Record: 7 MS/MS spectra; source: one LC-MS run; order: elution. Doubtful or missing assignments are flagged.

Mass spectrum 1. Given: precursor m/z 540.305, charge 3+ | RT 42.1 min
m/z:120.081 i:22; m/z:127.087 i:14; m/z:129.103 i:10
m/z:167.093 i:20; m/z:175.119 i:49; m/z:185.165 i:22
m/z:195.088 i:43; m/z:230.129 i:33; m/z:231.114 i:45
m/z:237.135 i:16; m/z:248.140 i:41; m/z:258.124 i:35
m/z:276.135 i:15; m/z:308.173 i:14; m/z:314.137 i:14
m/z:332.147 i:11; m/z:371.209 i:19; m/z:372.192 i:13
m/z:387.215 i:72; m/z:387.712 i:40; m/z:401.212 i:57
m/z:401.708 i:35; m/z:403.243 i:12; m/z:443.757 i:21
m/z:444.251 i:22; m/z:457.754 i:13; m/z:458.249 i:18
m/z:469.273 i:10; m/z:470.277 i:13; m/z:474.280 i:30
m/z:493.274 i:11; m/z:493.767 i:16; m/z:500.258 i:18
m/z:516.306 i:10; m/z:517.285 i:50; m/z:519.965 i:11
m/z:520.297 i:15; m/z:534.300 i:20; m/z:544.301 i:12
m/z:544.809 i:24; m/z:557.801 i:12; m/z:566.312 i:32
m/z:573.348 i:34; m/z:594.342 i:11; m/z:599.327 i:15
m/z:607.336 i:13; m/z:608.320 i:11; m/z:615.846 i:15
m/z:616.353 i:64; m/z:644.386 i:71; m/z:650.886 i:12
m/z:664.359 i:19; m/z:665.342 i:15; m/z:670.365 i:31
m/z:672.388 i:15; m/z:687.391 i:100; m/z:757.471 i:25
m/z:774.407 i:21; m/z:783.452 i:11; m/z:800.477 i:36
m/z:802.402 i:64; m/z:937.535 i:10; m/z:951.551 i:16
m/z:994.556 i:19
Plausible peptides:
* QFIVHGHIAVNGK[Carbamyl]R | 90%
Assignments: 120.081 imm F, 167.093 HG-CO internal, 175.119 y1+, 195.088 HG internal, 237.135 VH internal, 248.140 a2+, 258.124 b2-H2O+, 276.135 b2+, 308.173 GHI internal, 332.147 HGH internal, 371.209 b3-H2O+, 372.192 b3-NH3+, 401.212 b7-H2O++, 401.708 b7-NH3++, 403.243 y3+, 457.754 b8-H2O++, 458.249 b8-NH3++, 469.273 y8++, 470.277 b4-H2O+, 493.274 b9-H2O++, 493.767 b9-NH3++, 500.258 y4-NH3+, 517.285 y4+, 534.300 p-H2O+++, 557.801 y10-NH3++, 566.312 y10++, 599.327 y5-NH3+, 607.336 b5-H2O+, 608.320 b5-NH3+, 615.846 y11++, 616.353 y5+, 664.359 b6-H2O+, 665.342 b6-NH3+, 670.365 y6-NH3+, 672.388 y12++, 687.391 y6+, 783.452 y7-NH3+, 800.477 y7+, 802.402 b7-NH3+, 937.535 y8+, 994.556 y9+

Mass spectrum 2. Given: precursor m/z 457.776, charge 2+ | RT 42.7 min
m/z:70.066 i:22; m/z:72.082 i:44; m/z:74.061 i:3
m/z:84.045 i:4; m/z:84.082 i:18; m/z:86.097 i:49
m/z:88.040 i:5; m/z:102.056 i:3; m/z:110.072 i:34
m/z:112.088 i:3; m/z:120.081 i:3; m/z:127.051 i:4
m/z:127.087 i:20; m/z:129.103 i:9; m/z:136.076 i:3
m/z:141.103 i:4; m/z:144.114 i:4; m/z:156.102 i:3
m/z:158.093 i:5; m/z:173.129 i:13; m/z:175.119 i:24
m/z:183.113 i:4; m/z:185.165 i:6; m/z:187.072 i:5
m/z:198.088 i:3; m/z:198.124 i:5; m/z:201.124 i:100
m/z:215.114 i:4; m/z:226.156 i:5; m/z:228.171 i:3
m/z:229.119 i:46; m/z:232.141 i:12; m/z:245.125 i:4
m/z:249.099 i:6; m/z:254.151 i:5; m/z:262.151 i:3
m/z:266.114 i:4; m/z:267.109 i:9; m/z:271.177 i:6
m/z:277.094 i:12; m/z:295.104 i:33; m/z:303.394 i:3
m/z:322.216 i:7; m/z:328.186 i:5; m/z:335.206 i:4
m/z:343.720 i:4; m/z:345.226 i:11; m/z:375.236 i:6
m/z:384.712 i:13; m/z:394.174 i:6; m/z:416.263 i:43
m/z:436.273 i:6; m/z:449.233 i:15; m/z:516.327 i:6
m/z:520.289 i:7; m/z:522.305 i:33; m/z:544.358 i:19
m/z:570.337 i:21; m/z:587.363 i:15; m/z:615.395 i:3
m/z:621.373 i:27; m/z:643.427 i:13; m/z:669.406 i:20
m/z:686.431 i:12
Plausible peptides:
* DIVK[Carbamyl]AIGR | 90%
Assignments: 72.082 imm V, 86.097 imm L/I, 88.040 a1+, 112.088 imm R-NH3, 158.093 y1-NH3+, 175.119 y1+, 201.124 a2+, 215.114 y2-NH3+, 229.119 b2+, 232.141 y2+, 271.177 VK[Carbamyl] internal, 328.186 b3+, 335.206 y6-NH3++, 343.720 y6++, 345.226 y3+, 416.263 y4+, 570.337 y5-NH3+, 587.363 y5+, 669.406 y6-NH3+, 686.431 y6+

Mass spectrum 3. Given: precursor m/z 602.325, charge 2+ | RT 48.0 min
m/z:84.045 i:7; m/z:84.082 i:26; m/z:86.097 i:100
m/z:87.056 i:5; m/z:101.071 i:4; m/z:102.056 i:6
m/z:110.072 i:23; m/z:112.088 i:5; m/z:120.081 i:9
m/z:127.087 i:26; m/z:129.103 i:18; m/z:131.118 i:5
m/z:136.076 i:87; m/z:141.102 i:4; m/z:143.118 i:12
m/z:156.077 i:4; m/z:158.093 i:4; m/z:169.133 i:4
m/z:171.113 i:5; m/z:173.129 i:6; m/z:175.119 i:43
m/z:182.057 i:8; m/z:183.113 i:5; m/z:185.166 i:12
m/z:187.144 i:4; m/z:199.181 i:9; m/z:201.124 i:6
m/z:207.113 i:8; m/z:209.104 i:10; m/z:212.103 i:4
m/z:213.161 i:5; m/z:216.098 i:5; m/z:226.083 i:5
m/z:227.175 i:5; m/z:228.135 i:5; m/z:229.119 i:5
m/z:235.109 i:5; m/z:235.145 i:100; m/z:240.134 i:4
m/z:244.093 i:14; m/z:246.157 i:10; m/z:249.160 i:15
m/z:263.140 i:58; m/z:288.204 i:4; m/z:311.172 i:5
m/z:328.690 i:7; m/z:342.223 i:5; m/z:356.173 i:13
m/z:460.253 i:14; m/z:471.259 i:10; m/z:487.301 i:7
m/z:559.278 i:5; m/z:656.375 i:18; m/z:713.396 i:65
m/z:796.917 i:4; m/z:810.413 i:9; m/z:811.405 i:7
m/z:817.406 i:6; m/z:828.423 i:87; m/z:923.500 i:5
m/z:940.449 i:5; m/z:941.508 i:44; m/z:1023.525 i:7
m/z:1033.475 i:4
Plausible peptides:
* VYIN[Deamidated]GPVGVER | 99%
Assignments: 84.045 imm E-H2O, 86.097 imm L/I, 102.056 imm E, 112.088 imm R-NH3, 136.076 imm Y, 158.093 y1-NH3+, 175.119 y1+, 201.124 IN[Deamidated]-CO internal, 229.119 IN[Deamidated] internal, 235.145 a2+, 263.140 b2+, 311.172 GPVG internal, 328.690 y6++, 460.253 y4+, 471.259 y9++, 656.375 y6+, 713.396 y7+, 810.413 y8-H2O+, 811.405 y8-NH3+, 828.423 y8+, 923.500 y9-H2O+, 941.508 y9+

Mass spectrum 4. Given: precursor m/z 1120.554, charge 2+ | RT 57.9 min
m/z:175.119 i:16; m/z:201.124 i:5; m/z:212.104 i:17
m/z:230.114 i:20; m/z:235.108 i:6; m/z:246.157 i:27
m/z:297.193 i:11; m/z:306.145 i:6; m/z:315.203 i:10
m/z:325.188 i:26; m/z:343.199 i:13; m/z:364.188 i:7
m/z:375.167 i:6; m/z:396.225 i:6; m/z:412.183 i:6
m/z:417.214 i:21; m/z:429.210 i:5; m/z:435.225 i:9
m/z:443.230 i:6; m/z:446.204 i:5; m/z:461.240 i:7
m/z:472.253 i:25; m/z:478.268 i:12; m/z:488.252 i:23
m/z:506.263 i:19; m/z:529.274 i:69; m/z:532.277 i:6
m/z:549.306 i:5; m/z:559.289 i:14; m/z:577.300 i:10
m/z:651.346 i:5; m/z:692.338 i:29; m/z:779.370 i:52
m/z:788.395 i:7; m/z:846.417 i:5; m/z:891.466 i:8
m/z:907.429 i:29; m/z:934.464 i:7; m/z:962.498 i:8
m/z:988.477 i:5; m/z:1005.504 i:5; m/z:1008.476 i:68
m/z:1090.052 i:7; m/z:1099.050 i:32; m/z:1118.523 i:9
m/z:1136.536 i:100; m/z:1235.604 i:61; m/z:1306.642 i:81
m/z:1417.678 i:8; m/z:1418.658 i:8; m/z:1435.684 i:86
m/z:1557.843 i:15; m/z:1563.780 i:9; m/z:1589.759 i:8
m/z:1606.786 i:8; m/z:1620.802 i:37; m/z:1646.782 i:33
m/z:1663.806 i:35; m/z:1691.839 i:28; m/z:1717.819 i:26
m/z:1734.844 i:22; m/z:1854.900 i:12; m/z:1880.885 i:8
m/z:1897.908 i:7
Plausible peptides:
* AASLYAGK[Carbamyl]EAVQTQSYGPEAR | 90%
Assignments: 175.119 y1+, 201.124 SL internal, 212.104 b3-H2O+, 230.114 b3+, 235.108 YA internal, 246.157 y2+, 315.203 a4+, 325.188 b4-H2O+, 343.199 b4+, 364.188 SLY internal, 429.210 AGK[Carbamyl]E internal, 435.225 ASLY internal, 472.253 y4+, 478.268 a5+, 488.252 b5-H2O+, 506.263 b5+, 529.274 y5+, 549.306 a6+, 559.289 b6-H2O+, 577.300 b6+, 692.338 y6+, 779.370 y7+, 788.395 b8-NH3+, 907.429 y8+, 934.464 b9+, 988.477 b10-NH3+, 1005.504 b10+, 1008.476 y9+, 1118.523 y10-H2O+, 1136.536 y10+, 1235.604 y11+, 1306.642 y12+, 1417.678 y13-H2O+, 1418.658 y13-NH3+, 1435.684 y13+, 1589.759 y14-NH3+, 1606.786 y14+, 1646.782 y15-NH3+, 1663.806 y15+, 1717.819 y16-NH3+, 1734.844 y16+, 1880.885 y17-NH3+, 1897.908 y17+

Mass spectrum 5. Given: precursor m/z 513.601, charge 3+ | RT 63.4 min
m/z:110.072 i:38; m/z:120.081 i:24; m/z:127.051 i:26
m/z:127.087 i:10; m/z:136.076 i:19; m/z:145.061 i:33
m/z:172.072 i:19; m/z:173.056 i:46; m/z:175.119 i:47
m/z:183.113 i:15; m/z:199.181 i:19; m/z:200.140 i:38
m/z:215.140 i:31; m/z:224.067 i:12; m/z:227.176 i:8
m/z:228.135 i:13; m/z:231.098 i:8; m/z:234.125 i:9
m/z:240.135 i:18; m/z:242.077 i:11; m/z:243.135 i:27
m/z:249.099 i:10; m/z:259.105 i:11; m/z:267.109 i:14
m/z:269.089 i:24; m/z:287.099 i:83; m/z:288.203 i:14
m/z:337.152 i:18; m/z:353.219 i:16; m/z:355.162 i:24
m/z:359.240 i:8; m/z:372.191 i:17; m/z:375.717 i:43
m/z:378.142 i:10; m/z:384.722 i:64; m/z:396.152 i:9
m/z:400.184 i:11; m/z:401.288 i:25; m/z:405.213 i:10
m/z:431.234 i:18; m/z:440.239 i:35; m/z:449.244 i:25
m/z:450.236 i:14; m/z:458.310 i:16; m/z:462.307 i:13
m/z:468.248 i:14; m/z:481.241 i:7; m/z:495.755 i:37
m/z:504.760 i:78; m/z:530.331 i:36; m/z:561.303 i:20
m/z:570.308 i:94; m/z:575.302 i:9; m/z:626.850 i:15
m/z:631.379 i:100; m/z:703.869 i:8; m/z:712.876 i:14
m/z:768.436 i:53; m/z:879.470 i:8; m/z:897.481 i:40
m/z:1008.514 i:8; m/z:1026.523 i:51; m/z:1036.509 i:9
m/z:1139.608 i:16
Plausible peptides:
* NGN[Deamidated]IIEEHTEILR | 75%
* N[Deamidated]GNIIEEHTEILR | 20%
Assignments (first sequence): 110.072 imm H, 145.061 GN[Deamidated]-CO internal, 172.072 b2+, 173.056 GN[Deamidated] internal, 175.119 y1+, 199.181 II-CO internal, 215.140 IE-CO internal, 227.176 II internal, 231.098 TE internal, 243.135 IE internal, 249.099 EH-H2O internal, 259.105 a3+, 267.109 EH internal, 269.089 b3-H2O+, 287.099 b3+, 288.203 y2+, 372.191 a4+, 375.717 y6-H2O++, 378.142 EEH-H2O internal, 384.722 y6++, 396.152 EEH internal, 400.184 b4+, 401.288 y3+, 440.239 y7-H2O++, 449.244 y7++, 481.241 HTEI internal, 504.760 y8-H2O++, 530.331 y4+, 561.303 y9-H2O++, 570.308 y9++, 626.850 y10++, 631.379 y5+, 703.869 y12-H2O++, 712.876 y12++, 768.436 y6+, 879.470 y7-H2O+, 897.481 y7+, 1008.514 y8-H2O+, 1026.523 y8+, 1139.608 y9+

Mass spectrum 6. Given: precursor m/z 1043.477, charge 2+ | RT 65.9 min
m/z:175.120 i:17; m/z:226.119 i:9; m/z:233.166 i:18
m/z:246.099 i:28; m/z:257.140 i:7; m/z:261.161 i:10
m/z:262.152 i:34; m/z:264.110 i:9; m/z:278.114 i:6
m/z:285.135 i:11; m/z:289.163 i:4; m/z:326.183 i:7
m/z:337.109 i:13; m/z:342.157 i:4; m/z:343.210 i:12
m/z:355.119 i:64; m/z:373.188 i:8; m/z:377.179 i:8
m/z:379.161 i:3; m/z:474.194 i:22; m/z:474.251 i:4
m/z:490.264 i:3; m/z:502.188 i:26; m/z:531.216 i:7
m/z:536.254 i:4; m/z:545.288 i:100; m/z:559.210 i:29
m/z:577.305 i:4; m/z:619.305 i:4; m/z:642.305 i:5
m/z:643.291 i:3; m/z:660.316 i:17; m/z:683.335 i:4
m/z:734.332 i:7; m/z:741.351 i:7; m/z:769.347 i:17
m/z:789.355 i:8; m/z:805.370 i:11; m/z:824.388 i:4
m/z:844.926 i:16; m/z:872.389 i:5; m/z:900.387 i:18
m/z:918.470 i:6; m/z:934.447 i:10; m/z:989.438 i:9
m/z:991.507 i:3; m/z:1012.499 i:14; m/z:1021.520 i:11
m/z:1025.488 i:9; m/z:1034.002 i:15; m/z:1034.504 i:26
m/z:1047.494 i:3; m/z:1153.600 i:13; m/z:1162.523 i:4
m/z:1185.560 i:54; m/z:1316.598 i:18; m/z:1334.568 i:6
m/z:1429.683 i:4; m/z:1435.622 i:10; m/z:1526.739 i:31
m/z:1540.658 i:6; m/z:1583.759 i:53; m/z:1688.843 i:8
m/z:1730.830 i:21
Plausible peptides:
* GC[Carbamidomethyl]HFGPIMPVAEEDAMPAR with an M+1 precursor | 99%
Assignments: 175.120 y1+, 257.140 HF-CO internal, 285.135 HF internal, 326.183 y3-NH3+, 337.109 b3-H2O+, 342.157 HFG internal, 343.210 y3+, 355.119 b3+, 474.194 a4+, 474.251 y4+, 502.188 b4+, 531.216 a5+, 545.288 y5+, 559.210 b5+, 642.305 y6-H2O+, 643.291 y6-NH3+, 660.316 y6+, 741.351 a7+, 769.347 b7+, 789.355 y7+, 872.389 a8+, 900.387 b8+, 934.447 y17++, 989.438 y9+, 1185.560 y11+, 1316.598 y12+, 1429.683 y13+, 1526.739 y14+, 1540.658 b14+, 1583.759 y15+, 1730.830 y16+

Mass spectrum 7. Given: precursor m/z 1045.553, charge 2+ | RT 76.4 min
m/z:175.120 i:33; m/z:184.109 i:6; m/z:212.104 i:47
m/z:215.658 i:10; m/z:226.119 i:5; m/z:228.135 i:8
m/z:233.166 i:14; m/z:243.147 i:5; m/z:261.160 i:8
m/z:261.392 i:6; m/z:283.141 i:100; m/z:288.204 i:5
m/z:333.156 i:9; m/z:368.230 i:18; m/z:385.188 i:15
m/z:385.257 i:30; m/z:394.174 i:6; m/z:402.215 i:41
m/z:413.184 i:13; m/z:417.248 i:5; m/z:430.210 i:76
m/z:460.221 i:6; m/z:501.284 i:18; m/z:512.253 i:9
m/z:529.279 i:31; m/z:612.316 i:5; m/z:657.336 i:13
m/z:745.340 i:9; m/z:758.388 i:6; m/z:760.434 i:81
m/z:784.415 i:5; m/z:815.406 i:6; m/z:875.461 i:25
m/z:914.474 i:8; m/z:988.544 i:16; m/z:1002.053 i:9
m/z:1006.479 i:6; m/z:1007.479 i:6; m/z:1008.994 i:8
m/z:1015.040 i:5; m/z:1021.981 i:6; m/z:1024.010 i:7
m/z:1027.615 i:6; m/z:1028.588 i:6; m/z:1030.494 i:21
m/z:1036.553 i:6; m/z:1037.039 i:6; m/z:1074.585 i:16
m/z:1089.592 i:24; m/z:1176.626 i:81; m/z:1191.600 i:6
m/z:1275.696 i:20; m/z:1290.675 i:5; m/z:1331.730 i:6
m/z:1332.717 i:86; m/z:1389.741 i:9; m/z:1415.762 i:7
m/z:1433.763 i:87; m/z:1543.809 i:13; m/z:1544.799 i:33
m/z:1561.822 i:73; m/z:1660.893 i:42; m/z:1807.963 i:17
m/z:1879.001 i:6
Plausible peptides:
* PNAFVQTGVSTIDGTNTLVR | 98%
Assignments: 175.120 y1+, 184.109 a2+, 212.104 b2+, 228.135 VQ internal, 283.141 b3+, 333.156 NAF internal, 402.215 a4+, 413.184 b4-NH3+, 430.210 b4+, 501.284 a5+, 512.253 b5-NH3+, 529.279 b5+, 657.336 b6+, 758.388 b7+, 760.434 y7+, 815.406 b8+, 875.461 y8+, 914.474 b9+, 988.544 y9+, 1036.553 p-H2O++, 1037.039 p-NH3++, 1089.592 y10+, 1176.626 y11+, 1275.696 y12+, 1332.717 y13+, 1415.762 y14-H2O+, 1433.763 y14+, 1543.809 y15-H2O+, 1544.799 y15-NH3+, 1561.822 y15+, 1660.893 y16+, 1807.963 y17+, 1879.001 y18+

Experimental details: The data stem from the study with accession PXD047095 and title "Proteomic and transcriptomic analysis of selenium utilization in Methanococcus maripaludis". In terms of species, the sample is from Methanococcus maripaludis. Enzyme: trypsin. Note that the data were acquired on Q Exactive with HCD fragmentation.